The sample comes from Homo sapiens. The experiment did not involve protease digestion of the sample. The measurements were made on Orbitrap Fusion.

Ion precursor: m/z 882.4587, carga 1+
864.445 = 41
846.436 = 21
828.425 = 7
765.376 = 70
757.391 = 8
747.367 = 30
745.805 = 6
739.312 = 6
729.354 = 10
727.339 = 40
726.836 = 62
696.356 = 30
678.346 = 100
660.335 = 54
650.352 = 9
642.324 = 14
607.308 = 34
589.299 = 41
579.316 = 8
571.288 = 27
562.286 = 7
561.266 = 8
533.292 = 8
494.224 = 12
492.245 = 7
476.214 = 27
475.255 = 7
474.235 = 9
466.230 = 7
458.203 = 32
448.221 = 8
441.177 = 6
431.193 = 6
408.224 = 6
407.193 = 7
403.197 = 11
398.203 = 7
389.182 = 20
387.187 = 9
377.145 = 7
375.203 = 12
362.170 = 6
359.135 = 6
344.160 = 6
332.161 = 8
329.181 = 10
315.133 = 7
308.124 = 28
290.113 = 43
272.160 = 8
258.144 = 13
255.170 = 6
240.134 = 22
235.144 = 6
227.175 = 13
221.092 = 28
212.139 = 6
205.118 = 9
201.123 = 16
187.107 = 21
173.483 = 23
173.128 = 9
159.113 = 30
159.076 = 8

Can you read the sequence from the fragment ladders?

The precursor is at m/z 882.4587, its charge is 1+, and its neutral mass is 881.451 Da.

y series read C-terminus first; origin at water plus a proton (19.018):
y2 205.118: +186.100 = possibly S + V (order not shown)
y? 533.292: +328.174 = a stretch that the mass alone does not identify
y? 696.356: +163.064 = Y
Last y ion to MH+: 186.10 = possibly S + V (order not shown)

Stepping through the b ions from the N-terminus, beginning from a proton (1.007):
b2 187.107: +186.100 = possibly S + V (order not shown)
b4 407.193: +220.086 = possibly G + Y (order not shown)
b5 494.224: +87.031 = S
b6 607.308: +113.084 = L/I
b7 678.346: +71.038 = A
b8 765.376: +87.030 = S
Final b -> MH+ less water: 99.07 = V

Between the cleavages of b 407.193 and y 533.292, by the precursor mass: 57.02 = G

Together the steps give [gap 186.100]YGSLASV, with each open stretch written as its mass. Any L could be I.

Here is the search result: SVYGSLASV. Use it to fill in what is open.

SV weighs 186.100, for the gap of 186.100.
Calculated mass 881.449 Da; observed 881.451 Da.

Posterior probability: 99%
Fragment annotation:
y2 205.118
y6 533.292
y7 696.356
b2 187.107
b4 407.193
b5 494.224
b6 607.308
b7 678.346
b8 765.376
y3-H2O 258.144
b4-H2O 389.182
b5-H2O 476.214
b6-H2O 589.299
b7-H2O 660.335
b8-H2O 747.367
a2 159.113
a5 466.230
a6 579.316
a7 650.352
prec-H2O 864.445
internal AS 159.076
internal SL-CO 173.128
internal SL 201.123
internal YG 221.092
internal SLA 272.160
internal YGS-H2O 290.113
internal YGS 308.124
internal GSLA 329.181